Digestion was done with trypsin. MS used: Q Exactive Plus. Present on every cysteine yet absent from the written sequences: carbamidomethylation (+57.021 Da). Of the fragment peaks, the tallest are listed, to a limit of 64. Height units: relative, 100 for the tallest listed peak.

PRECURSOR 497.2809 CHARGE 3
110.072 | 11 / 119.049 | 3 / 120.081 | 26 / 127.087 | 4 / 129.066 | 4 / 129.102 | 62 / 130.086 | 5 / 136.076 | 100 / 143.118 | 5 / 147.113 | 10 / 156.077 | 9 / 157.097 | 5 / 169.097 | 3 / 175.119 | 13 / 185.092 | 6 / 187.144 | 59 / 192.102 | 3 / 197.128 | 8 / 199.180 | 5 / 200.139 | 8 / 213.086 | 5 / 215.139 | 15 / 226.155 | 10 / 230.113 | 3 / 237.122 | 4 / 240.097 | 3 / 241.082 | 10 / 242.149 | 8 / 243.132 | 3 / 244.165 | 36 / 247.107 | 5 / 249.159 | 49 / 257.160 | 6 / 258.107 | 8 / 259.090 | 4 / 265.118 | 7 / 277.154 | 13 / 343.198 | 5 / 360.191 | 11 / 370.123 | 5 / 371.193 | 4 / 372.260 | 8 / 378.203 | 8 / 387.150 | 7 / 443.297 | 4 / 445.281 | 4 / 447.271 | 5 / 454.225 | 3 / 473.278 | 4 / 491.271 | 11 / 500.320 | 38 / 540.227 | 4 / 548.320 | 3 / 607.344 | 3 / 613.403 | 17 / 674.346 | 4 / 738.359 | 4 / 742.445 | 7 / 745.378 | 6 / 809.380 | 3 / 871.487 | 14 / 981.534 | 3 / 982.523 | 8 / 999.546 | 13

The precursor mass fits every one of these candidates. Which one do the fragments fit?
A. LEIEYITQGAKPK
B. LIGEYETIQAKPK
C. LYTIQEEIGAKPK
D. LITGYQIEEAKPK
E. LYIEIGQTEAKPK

Answer: C
Series b and y, matched ions: 6 for A, 4 for B, 12 for C, 4 for D and 6 for E.

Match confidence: secure, 99%
Fragment assignments:
imm. Y 136.076
y1-18 129.102
int. TI-28 187.144
a2 249.159
y5 500.320
y2 244.165
y6 613.403
int. TI 215.139
y8 871.487
b2 277.154
y9 999.546
b3-18 360.191
prec-18^3 491.271
y1 147.113
y2-18 226.155
int. EE-18 241.082
y3 372.260
int. TI-18 197.128
b3 378.203
int. AK 200.139
int. QE 258.107
y9-17 982.523
y5-17^2 242.149
y7 742.445
int. QEE 387.150
int. YT 265.118
int. GAK 257.160
y1-17 130.086
int. YT-18 247.107
int. TIQ 343.198
int. YT-28 237.122
int. GA 129.066
int. IQE 371.193
y4 443.297
int. EE 259.090
b4-18 473.278
y9-18 981.534
int. EI 243.132
int. QE-18 240.097
y11^2 607.344
int. QE-28 230.113